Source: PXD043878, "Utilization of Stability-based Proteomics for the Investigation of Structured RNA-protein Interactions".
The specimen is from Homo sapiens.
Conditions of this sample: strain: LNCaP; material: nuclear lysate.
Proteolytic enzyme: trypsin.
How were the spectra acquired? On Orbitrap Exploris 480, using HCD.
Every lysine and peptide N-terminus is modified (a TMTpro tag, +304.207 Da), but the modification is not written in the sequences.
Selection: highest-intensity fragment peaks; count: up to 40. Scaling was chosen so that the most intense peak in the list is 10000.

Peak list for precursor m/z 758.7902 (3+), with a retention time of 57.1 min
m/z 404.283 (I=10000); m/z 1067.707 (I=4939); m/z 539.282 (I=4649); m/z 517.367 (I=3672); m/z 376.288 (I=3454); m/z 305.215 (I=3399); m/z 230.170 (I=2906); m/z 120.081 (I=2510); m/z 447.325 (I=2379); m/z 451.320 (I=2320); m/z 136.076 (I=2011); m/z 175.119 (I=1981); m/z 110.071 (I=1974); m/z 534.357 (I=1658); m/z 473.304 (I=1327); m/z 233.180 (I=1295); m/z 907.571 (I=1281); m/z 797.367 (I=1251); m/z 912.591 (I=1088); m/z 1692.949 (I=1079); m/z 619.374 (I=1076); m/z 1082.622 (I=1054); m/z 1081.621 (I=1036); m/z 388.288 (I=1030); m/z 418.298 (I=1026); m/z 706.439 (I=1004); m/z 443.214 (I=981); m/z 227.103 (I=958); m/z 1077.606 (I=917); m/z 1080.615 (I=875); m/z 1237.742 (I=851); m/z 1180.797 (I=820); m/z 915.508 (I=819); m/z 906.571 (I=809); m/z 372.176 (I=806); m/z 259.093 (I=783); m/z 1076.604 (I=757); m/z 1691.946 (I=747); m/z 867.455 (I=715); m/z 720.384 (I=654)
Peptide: VC[+31.9898]EEIAIIPSKK - fairly confident, 90%
PTMs: dioxidation on C2
Chemical formula: C83[13C]21H179N17[15N]6O29S
Bonds covered: 6 of 11
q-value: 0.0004
Organism: Homo sapiens
Measured neutral mass: 2273.349 Da
Fragment assignments:
305.215 → cleaved tag
372.176 → int(EEI)
376.288 → a1
404.283 → b1
443.214 → int(EEIA)
451.320 → y1
534.357 → y4++
539.282 → b2
797.367 → b4
1067.707 → y4
1180.797 → y5